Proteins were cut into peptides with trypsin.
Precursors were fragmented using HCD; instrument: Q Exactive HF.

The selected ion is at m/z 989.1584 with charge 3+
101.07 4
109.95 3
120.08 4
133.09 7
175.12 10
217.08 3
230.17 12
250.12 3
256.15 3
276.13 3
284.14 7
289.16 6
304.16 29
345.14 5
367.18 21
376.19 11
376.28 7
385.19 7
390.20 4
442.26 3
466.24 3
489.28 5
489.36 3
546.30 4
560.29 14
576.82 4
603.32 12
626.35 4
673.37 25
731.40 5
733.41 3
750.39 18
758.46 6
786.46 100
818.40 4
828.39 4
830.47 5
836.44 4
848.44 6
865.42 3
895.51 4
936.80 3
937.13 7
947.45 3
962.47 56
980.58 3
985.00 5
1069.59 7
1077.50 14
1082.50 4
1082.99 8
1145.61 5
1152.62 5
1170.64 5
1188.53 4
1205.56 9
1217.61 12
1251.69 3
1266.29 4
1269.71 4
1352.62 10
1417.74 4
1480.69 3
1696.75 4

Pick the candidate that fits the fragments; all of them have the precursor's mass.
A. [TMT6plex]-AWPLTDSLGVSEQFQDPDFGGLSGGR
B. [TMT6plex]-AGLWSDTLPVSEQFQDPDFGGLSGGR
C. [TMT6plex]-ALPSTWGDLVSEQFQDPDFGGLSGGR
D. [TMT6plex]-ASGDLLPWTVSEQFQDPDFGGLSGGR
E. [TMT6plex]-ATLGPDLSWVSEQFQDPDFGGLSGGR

Answer: D
How many b and y ions does each candidate match? 16 for A, 16 for B, 16 for C, 20 for D and 16 for E.

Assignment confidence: 0.99
What each peak is:
b6: 786.46
y10: 962.47
b5: 673.37
int PWT-H2O: 367.18
y8: 750.39
b4: 560.29
y11: 1077.50
y7: 603.32
tag ion: 230.17
y4: 376.19
y13: 1352.62
y1: 175.12
y12: 1205.56
int PWT: 385.19
int PW: 284.14
b8: 1069.59
y3: 289.16
a6: 758.46
b9-H2O: 1152.62
y5: 489.28
b9: 1170.64
int SEQ: 345.14
b10: 1269.71
immonium Q: 101.07
y12-NH3: 1188.53
y16: 1696.75
y6: 546.30
immonium F: 120.08
int PW-CO: 256.15
y9: 865.42
b10-H2O: 1251.69
int SE: 217.08
y14: 1480.69
int QF: 276.13